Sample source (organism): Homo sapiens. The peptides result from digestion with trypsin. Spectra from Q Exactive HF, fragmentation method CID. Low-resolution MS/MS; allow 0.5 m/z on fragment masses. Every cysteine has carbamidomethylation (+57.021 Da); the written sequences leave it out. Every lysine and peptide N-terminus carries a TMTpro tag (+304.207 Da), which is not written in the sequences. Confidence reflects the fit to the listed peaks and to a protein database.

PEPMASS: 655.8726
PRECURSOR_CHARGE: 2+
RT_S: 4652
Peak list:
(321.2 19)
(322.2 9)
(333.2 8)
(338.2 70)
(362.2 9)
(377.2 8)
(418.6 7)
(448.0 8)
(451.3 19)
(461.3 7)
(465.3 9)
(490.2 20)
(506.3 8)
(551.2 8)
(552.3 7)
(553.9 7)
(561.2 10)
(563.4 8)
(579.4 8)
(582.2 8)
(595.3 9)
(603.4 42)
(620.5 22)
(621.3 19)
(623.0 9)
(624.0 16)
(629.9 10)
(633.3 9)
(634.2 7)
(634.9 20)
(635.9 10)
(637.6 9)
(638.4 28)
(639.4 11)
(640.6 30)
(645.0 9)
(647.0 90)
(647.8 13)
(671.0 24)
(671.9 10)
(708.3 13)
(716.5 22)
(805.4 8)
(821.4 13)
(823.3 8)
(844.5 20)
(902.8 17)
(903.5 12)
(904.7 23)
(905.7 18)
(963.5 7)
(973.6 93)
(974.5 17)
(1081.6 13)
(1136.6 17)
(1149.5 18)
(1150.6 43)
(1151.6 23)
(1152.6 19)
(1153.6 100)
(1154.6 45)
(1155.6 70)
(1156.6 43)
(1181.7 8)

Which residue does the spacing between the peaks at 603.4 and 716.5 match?
Spacing 113.1 -> leucine or isoleucine (L/I), residue mass 113.1.

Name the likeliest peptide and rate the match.
GQILQEYR (confidence 99%)

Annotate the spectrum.
y2 = 338.2, y4 = 595.3, y5 = 708.3, y6 = 821.4, b1 = 362.2, b2 = 490.2, b3 = 603.4, b4 = 716.5, b5 = 844.5, b6 = 973.6, b7 = 1136.6, precursor-H2O^2 = 647.0, b6 iso1 = 974.5

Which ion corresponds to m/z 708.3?
Assignment for m/z 708.3: y5, i.e. the last 5 residues (LQEYR), charge 1+.

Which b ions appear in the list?
b1, b2, b3, b4, b5, b6 and b7.

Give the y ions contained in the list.
y2, y4, y5 and y6.

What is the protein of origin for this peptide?
RNA polymerase II elongation factor ELL (ELL, P55199), residues 572 to 579.